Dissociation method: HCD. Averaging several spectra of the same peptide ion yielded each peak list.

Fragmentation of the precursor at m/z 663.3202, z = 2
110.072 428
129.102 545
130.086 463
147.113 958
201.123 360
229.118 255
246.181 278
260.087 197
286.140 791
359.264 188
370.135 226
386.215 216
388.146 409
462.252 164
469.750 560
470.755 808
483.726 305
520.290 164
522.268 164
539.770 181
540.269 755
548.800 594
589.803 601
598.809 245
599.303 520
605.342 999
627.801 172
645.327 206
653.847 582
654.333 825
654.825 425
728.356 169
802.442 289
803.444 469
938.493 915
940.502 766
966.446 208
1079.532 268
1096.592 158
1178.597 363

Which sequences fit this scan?
AGSGDPLEHESVK
Posterior probability: 99%

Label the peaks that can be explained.
imm(H) = 110.072, y1-18 = 129.102, y1-17 = 130.086, y1 = 147.113, y2 = 246.181, int. SGD = 260.087, b5-18 = 370.135, b5 = 388.146, y4 = 462.252, y8^2 = 469.750, y12^2 = 627.801, y6 = 728.356, y8 = 938.493

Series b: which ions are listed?
b5.

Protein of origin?
Phosphoglucosamine mutase (glmM, P31120), residues 380 to 392.

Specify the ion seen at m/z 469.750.
The peak at m/z 469.750 is the ion y8^2, which here means the last 8 residues (PLEHESVK), charge 2+.